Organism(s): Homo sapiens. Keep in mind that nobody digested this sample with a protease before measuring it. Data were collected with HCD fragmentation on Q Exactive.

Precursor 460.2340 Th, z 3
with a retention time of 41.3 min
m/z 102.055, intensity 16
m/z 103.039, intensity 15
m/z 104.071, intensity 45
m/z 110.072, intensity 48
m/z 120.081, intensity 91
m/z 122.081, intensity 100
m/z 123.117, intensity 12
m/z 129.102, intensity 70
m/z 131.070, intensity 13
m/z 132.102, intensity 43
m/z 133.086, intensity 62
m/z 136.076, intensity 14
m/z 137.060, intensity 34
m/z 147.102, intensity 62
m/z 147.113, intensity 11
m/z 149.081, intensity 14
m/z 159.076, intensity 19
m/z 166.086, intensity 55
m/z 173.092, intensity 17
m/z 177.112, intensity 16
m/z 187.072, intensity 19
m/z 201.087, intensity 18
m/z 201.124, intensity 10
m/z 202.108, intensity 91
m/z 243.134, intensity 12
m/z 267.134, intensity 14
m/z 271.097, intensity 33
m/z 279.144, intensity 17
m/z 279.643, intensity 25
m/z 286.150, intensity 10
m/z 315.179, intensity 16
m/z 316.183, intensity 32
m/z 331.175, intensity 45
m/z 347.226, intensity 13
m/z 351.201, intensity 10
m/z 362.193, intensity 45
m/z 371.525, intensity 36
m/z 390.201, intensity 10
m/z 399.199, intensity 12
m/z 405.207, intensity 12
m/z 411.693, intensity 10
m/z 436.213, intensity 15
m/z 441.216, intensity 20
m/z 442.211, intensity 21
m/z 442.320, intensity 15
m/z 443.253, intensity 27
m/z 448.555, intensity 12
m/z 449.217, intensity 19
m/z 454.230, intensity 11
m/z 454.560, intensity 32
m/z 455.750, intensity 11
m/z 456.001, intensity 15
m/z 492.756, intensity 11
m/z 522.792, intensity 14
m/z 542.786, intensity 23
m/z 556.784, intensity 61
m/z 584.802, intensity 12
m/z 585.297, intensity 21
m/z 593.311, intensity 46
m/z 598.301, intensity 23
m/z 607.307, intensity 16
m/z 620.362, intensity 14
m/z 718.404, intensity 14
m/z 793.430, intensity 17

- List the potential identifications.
  REYHERLQTF
Est. probability: 99%
Alternatives: nothing close

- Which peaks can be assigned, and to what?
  [(102.055, "imm(E)"), (110.072, "imm(H)"), (120.081, "imm(F)"), (136.076, "imm(Y)"), (166.086, "y1"), (267.134, "y2"), (286.150, "b2"), (436.213, "b6++"), (449.217, "b3"), (454.230, "p-H2O+++"), (454.560, "p-NH3+++"), (492.756, "b7++"), (556.784, "b8++"), (598.301, "b9-H2O++"), (607.307, "b9++"), (793.430, "y6")]

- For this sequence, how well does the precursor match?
  The calculated m/z comes out at 460.2336, for an error of +0.9 ppm.

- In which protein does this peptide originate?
  Histone acetyltransferase type B catalytic subunit (HAT1, O14929), residues 172 to 181.

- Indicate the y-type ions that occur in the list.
  y1, y2 and y6.